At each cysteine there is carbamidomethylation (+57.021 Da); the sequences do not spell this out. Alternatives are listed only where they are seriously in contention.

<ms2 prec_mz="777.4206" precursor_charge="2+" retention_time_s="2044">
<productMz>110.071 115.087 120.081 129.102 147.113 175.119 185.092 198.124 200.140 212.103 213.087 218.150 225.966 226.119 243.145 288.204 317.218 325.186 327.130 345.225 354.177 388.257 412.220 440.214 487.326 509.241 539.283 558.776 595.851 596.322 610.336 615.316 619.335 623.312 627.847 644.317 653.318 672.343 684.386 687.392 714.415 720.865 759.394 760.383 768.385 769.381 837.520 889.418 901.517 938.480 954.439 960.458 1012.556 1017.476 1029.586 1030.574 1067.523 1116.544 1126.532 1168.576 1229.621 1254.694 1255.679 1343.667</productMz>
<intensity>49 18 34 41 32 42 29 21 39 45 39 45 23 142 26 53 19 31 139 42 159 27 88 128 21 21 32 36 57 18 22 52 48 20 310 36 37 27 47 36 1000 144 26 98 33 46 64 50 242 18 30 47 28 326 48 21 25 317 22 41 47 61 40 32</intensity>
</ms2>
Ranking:
1. ADIPQQPM(ox)GIVAVAK (0.99)
Modifications: oxidation on M8
Calculated mass: 1552.8283 Da
Precursor mass error: -1.1 ppm
Cleavages seen: 10 of 14
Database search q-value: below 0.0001
Order not shown by the fragments: A1-D2, P4-Q5, P7-G9
Fragment assignments: y12++ 627.847 | y9+ 901.517 | internal PQQ 354.177 | y9-CH4SO+ 837.520 | y12+ 1254.694 | y12-CH4SO++ 595.851 | y12-NH3++ 619.335 | y10+ 1029.586 | y13++ 684.386 | y2+ 218.150 | y1-H2O+ 129.102 | y2-H2O+ 200.140 | b6+ 653.318 | y1+ 147.113 | b9+ 954.439 | y10-NH3+ 1012.556 | y4+ 388.257 | b10+ 1067.523 | y5+ 487.326 | y3+ 317.218

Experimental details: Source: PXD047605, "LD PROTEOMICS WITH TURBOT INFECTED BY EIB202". Sampled organism(s): Scophthalmus maximus. Sample conditions: material: liver lipid droplets; time: 48 hours post-injection; treatment: PBS injection (control). The peptides result from digestion with trypsin. Instrument used: Q Exactive HF. Fragmentation used: HCD.